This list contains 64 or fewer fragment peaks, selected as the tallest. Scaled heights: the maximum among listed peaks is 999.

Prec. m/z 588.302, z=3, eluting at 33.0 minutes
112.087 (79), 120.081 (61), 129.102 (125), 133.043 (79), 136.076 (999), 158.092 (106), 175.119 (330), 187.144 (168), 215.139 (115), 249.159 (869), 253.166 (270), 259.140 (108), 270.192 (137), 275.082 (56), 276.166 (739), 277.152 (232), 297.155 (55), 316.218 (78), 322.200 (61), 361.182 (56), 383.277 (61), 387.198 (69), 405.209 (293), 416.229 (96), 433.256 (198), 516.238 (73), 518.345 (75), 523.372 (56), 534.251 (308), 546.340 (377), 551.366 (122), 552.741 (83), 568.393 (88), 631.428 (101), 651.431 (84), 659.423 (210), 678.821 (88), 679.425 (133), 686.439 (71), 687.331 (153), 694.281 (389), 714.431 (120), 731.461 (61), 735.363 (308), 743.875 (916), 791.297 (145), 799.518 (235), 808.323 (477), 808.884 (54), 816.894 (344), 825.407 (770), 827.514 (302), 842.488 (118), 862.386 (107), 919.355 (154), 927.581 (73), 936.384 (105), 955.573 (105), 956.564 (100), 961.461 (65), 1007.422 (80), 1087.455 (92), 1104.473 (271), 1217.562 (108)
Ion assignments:
112.087,Imm-R-NH3
133.043,Imm-C(cam)
136.076,Imm-Y
158.092,y1-NH3
175.119,y1
249.159,a2
270.192,int LR
275.082,int NC[Carbamidomethyl]
276.166,y2
277.152,b2
297.155,int PAQ
383.277,int LRL
387.198,y3-H2O
405.209,y3
433.256,int YLR
516.238,y4-H2O
518.345,a4
534.251,y4
546.340,b4
552.741,y9++
631.428,a5
659.423,b5
678.821,y11-NH3++
687.331,y11++
694.281,y5
735.363,b12-H2O++
743.875,y12++
791.297,y6-NH3
799.518,a7
808.323,y6
816.894,y13-NH3++
825.407,y13++
827.514,b7
919.355,y7-NH3
927.581,a8
936.384,y7
955.573,b8
1007.422,y8
1087.455,y9-NH3
1104.473,y9
1217.562,y10
Putative peptide: IYLRLPAQNC[Carbamidomethyl]EETR (99%)
Modified residues: carbamidomethylation on C10
Bond coverage: 13 of 13
Precursor neutral mass: 1761.884 Da
Order not shown by the fragments: none

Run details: Recorded for this sample: run type: standard. Precursors were fragmented using HCD. Source: synthetic peptides.